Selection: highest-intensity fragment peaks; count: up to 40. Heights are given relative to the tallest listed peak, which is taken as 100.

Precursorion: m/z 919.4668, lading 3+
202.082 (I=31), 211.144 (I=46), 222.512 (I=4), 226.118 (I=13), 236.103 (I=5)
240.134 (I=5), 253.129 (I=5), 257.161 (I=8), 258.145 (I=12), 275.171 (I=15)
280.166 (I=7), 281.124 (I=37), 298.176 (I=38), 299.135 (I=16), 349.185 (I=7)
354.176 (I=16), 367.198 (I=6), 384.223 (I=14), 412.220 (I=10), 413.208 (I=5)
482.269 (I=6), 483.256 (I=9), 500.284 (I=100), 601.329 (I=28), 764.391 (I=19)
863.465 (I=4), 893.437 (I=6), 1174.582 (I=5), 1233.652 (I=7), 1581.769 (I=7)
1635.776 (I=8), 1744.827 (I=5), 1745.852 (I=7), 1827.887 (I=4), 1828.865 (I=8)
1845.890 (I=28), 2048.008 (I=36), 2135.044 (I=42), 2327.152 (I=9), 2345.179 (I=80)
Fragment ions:
y2 275.171
y4 500.284
y5 601.329
y6 764.391
y7 863.465
y10 1233.652
y17 2048.008
y18 2135.044
y20 2345.179
b2 202.082
b3 299.135
b4 412.220
y2-18 257.161
y2-17 258.145
y4-18 482.269
y4-17 483.256
y20-18 2327.152
b3-18 281.124
a4 384.223
int PI 211.144
int PQ 226.118
int SPI-18 280.166
int SPI 298.176
int PQQ 354.176
Assignment: [Carbamidomethyl]-GSPIPISPSIDTWDRDVVYTPQQK, probability 0.40 or other, probability 0.60
Measured neutral mass: 2755.379 Da

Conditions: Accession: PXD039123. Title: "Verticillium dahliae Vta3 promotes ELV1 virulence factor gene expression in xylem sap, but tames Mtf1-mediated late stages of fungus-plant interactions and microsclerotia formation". Species sampled: Verticillium dahliae JR2. Conditions of this sample: strain: JR2; material: mycelium; medium: potato dextrose medium; time: 5 days growth; extract: GFP-Trap pull-down eluate. Protease for the digest: trypsin. Instrument | Q Exactive HF. Fragments with a clear isotope pattern were recalculated as singly charged ions.